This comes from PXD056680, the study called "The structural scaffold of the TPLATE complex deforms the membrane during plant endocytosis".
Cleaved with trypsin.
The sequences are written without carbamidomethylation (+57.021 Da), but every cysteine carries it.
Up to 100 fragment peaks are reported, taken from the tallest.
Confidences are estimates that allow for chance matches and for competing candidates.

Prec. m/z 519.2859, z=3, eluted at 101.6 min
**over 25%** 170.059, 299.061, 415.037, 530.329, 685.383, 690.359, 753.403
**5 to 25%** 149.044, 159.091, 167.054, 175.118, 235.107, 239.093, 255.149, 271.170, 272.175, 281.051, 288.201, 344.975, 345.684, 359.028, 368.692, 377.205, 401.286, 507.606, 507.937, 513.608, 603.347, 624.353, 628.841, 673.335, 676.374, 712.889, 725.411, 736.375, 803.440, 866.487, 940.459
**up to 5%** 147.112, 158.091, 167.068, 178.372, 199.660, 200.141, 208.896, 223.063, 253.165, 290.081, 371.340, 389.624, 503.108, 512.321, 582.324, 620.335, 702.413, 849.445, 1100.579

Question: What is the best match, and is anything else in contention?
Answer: WLRPAEICEILR
Probability correct: 99%
Other possibilities: none in contention

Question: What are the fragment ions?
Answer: 158.091 y_1-NH3, 159.091 Imm-W, 175.118 y_1, 272.175 a_2, 288.201 y_2, 290.081 internal CE, 345.684 y_5++, 368.692 b_6-NH3++, 377.205 b_6++, 401.286 y_3, 512.321 y_4-H2O, 513.608 prec-NH3+++, 530.329 y_4, 628.841 y_10++, 673.335 y_5-NH3, 676.374 y_11-H2O++, 685.383 y_11++, 690.359 y_5, 725.411 a_6, 736.375 b_6-NH3, 753.403 b_6, 803.440 y_6, 866.487 b_7, 1100.579 y_9

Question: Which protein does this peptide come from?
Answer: Calmodulin-binding transcription activator 2 (CAMTA2, Q6NPP4), residues 26 to 37; it is shared, with other genes numbering 2.

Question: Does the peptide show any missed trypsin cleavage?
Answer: None present.

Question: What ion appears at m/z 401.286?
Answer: At m/z 401.286: y_3, corresponding to the last 3 residues (ILR), charge 1+.

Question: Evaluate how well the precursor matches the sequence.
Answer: Error +1.2 ppm vs. calculated m/z 519.2853.